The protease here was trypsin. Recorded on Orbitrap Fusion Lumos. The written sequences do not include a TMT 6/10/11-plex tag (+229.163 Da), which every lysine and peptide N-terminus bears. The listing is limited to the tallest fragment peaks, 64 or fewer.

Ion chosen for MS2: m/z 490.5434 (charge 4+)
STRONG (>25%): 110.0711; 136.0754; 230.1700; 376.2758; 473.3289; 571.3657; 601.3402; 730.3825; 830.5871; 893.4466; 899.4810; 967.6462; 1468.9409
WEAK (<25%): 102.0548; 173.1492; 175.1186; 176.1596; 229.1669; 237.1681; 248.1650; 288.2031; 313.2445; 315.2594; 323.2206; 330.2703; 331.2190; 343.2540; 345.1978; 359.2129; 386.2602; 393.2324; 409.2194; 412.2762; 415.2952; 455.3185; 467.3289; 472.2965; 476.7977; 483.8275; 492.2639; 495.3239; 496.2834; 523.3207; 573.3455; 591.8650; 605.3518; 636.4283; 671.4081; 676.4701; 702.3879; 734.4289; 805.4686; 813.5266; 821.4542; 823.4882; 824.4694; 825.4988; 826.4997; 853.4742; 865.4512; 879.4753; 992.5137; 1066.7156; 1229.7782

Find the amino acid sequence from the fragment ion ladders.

The precursor at m/z 490.5434 with charge 4+ has a neutral mass of 1958.144 Da.

y-ion ladder, read starting at the C-terminus, from H2O plus a proton (19.018):
y1 376.2758: +357.2580 = K(+229.16)
y2 473.3289: +97.0531 = P
y3 830.5871: +357.2582 = K(+229.16)
y4 967.6462: +137.0591 = H
y5 1066.7156: +99.0694 = V
y6 1229.7782: +163.0626 = Y
End of the y ladder to MH+: 729.37 = residues left unassigned

b series, N-terminal end first, starting from the mass of a proton (1.007):
b1 359.2129: +358.2056 = E with the terminal +229.16
b2 472.2965: +113.0836 = L/I
b3 601.3402: +129.0437 = E
b4 730.3825: +129.0423 = E
b5 893.4466: +163.0641 = Y
b6 992.5137: +99.0671 = V

Peptide: EIEEYVHKPK | calculated mass: 1958.145 Da. The steps do not tell L from I, so the letters chosen there are not shown by the ladders.

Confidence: 0.99
Fragment matches: 376.2758 [y1]; 473.3289 [y2]; 237.1681 [y2++]; 830.5871 [y3]; 967.6462 [y4]; 323.2206 [y4+++]; 1066.7156 [y5]; 1229.7782 [y6]; 359.2129 [b1]; 472.2965 [b2]; 601.3402 [b3]; 730.3825 [b4]; 893.4466 [b5]; 992.5137 [b6]; 496.2834 [b8+++]; 455.3185 [y2-H2O]; 331.2190 [a1]; 573.3455 [a3]; 702.3879 [a4]; 865.4512 [a5]; 467.3289 [int HK-CO]; 495.3239 [int HK]; 102.0548 [E immonium]; 110.0711 [H immonium]; 136.0754 [Y immonium]; 230.1700 [intact tag]